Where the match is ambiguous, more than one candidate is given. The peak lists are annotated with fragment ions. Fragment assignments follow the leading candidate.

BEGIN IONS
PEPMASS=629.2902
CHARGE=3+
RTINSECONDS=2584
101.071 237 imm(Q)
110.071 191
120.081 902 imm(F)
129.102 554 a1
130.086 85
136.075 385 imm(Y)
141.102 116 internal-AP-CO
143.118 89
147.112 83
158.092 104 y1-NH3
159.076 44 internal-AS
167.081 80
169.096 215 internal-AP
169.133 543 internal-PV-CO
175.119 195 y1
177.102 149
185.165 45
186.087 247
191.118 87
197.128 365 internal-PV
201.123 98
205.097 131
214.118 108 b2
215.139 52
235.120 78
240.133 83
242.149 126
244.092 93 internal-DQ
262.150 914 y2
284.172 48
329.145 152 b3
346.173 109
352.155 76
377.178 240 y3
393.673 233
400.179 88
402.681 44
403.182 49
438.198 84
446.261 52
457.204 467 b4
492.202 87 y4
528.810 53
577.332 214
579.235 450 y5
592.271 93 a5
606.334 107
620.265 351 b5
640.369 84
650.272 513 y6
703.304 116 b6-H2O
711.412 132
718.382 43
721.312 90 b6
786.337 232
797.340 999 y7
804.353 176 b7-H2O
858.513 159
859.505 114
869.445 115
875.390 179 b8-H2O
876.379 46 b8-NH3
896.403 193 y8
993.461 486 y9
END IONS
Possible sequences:
1) (+57.02)-VGDQYTTAPVFASDDSR: 75%
2) something unlisted: 25%
Neutral mass: 1884.849 Da

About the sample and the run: The digest was prepared with trypsin. Instrument used: Q Exactive. Fragmentation used: HCD.